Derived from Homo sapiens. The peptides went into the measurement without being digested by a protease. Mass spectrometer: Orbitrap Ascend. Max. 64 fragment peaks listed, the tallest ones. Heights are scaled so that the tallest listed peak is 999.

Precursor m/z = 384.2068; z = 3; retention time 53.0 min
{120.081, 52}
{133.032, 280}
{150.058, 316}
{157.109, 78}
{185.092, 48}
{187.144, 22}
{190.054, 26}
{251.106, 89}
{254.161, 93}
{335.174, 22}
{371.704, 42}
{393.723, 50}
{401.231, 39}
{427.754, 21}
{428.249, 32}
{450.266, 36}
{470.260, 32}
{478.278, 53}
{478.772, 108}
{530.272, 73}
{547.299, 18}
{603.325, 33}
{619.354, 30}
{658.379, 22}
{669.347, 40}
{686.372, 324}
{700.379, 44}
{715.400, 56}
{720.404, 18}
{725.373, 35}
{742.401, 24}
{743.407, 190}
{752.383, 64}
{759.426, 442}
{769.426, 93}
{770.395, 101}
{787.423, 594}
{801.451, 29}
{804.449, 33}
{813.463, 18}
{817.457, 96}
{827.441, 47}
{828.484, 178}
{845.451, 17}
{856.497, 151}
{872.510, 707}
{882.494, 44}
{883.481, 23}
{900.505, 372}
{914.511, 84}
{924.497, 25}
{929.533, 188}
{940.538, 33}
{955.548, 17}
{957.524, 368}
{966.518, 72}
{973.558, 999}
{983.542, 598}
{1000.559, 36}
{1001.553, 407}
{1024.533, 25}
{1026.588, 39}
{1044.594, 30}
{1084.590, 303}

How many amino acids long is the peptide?
9 amino acid residues.

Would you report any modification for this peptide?
None to report.

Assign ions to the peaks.
y1 +M 150.058, y2 +T 251.106, b2 +RP 254.161, b3 +F 401.231, b4 +E 530.272, b5 +R 686.372, b6 +T 787.423, b7 +I 900.505, b8 +T 1001.553, y5-H2O 603.325, b5-NH3 669.347, b5-NH3(2+) 335.174, b6-NH3 770.395, b7-H2O 882.494, b7-NH3 883.481, b8-H2O 983.542, a5 658.379, a6 759.426, a7 872.510, a8 973.558, imm(F) 120.081

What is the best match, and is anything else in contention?
RPFERTITM (prob. 0.99)

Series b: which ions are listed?
b2, b3, b4, b5, b6, b7 and b8.